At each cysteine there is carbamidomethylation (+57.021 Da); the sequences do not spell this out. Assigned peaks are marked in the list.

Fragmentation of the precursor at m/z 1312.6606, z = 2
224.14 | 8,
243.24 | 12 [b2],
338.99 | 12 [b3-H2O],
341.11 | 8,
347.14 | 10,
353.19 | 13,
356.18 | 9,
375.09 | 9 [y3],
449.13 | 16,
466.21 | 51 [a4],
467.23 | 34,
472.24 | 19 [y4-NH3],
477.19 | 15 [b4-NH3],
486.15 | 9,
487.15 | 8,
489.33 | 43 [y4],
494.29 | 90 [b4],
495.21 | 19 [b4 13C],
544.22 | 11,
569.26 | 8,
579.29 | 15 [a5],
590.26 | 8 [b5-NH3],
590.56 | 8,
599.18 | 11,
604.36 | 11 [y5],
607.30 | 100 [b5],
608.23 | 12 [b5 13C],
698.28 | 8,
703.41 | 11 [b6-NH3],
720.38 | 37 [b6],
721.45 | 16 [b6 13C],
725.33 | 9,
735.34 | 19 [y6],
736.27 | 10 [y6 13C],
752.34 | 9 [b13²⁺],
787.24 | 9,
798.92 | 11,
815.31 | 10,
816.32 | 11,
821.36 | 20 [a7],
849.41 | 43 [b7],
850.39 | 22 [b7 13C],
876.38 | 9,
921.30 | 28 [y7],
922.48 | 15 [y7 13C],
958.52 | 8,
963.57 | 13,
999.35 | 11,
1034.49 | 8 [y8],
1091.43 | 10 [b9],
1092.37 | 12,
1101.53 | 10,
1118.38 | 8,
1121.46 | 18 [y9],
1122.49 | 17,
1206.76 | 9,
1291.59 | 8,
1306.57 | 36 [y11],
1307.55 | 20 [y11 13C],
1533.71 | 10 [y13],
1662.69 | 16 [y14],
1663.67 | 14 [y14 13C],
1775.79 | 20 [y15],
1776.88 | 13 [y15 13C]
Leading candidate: (ac)-VTNHLLEIENLGQSIWMDNLSR (confident)
PTMs: acetylation on the N-terminus
Bond coverage: 15 of 21
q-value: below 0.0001
Organism: Trichodesmium erythraeum
Precursor neutral mass: 2623.307 Da
Stretches of unproven order: V1-T2, N3-H4, N10-L11, G12-Q13, L20-R22

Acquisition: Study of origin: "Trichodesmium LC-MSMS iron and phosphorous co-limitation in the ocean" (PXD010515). The sample derives from Trichodesmium erythraeum IMS101. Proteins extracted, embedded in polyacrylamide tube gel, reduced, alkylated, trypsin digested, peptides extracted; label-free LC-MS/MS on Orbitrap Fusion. The protein sample was treated with trypsin for digestion. The mass spectrometer was Orbitrap Fusion. Fragments were measured at unit resolution, so match them within 0.5 m/z.